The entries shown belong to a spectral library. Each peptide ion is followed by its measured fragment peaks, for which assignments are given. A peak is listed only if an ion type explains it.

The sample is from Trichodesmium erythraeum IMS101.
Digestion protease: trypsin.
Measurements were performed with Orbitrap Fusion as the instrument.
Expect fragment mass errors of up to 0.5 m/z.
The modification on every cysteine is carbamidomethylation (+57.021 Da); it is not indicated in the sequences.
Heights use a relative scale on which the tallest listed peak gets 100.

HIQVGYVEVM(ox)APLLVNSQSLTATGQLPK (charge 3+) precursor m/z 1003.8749
[244.2, 100] y2; [251.1, 22] b2
[339.2, 22] y3-H2O; [357.2, 39] y3
[379.2, 26] b3; [478.3, 27] b4
[485.3, 22] y4; [513.8, 41] b9(2+)
[535.3, 22] b5; [542.3, 50] y5
[543.2, 20] y5+i; [586.8, 44] b10(2+)
[622.3, 25] b11(2+); [626.3, 29] y6-NH3
[643.3, 30] y6; [698.4, 54] b6
[699.4, 29] b6+i; [714.4, 59] y7
[715.3, 24] y7+i; [797.4, 50] b7
[815.4, 56] y8; [926.4, 84] b8
[927.5, 55] b8+i; [997.5, 26] y10-H2O or a9
[1015.5, 38] y10; [1016.5, 31] y10+i
[1025.5, 45] b9; [1126.6, 21] y11-NH3
[1172.6, 39] b10; [1230.5, 39] y12
[1243.6, 82] b11; [1327.6, 26] y13-NH3 or b25(2+)
[1344.6, 39] y13; [1345.7, 25] y13+i
Reliability: firm